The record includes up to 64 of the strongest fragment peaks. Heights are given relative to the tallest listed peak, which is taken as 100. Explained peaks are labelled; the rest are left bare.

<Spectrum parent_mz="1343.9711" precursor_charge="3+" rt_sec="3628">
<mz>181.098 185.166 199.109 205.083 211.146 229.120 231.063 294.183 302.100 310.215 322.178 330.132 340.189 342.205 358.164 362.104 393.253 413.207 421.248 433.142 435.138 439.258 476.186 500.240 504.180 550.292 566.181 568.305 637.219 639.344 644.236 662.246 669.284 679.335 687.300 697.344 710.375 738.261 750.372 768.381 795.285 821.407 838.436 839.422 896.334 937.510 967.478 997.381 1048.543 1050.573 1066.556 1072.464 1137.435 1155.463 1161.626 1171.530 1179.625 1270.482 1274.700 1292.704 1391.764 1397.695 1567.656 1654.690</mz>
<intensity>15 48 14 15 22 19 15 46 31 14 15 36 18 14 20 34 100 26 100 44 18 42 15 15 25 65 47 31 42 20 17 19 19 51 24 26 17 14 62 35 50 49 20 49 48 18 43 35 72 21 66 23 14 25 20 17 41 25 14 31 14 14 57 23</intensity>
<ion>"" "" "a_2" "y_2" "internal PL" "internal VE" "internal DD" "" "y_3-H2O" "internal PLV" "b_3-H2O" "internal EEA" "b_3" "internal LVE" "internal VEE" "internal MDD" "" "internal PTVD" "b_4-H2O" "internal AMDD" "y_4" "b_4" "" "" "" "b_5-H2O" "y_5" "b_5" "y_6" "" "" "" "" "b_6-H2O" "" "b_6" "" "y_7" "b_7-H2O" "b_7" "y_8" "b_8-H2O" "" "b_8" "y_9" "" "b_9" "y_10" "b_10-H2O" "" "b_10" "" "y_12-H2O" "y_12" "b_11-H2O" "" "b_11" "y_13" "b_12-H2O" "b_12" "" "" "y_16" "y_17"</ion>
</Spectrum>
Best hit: EPLVEEAAQVLIVTLDHDSASSASPTVDGTTTGTAMDDAD (confidence 0.99)
Modifications: none | Formula: C167H269N43O70S | Calculated monoisotopic mass: 4028.8532 Da | Precursor mass error: +9.5 ppm | Intensity explained: 75% | Protein match: Protein HID1 (HID1, Q8IV36) | Residues: 278-317 | Organism: Homo sapiens

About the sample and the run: Sample origin: Homo sapiens. Fragmentation = HCD.